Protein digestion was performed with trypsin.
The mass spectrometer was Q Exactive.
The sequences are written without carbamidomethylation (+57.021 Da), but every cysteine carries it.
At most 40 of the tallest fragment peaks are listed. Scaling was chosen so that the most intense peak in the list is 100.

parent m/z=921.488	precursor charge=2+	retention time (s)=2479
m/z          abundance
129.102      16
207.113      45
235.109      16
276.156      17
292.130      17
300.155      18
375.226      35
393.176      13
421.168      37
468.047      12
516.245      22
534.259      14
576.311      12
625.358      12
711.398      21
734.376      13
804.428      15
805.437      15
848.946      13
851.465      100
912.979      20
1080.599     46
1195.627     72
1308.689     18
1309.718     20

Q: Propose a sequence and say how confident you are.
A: SFGELLDTKPEHLVEK, probability 0.99

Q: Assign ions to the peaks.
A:
129.10 → y1-H2O
207.11 → a2
235.11 → b2
276.16 → y2
292.13 → b3
300.16 → GEL internal
375.23 → y3
393.18 → a4
421.17 → b4
516.25 → b5-H2O
534.26 → b5
576.31 → PEHLV internal
625.36 → y5
711.40 → y12^2
734.38 → b13^2
804.43 → y14^2
851.47 → y7
912.98 → p-NH3^2
1080.60 → y9
1195.63 → y10

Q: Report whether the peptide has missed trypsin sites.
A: No site was missed.

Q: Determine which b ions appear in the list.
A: b2, b3, b4, b5 and b13.

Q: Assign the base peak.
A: The peak at m/z 851.465 belongs to y7, i.e. the last 7 residues (PEHLVEK), charge 1+.

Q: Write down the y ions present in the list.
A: y2, y3, y5, y7, y9, y10, y12 and y14.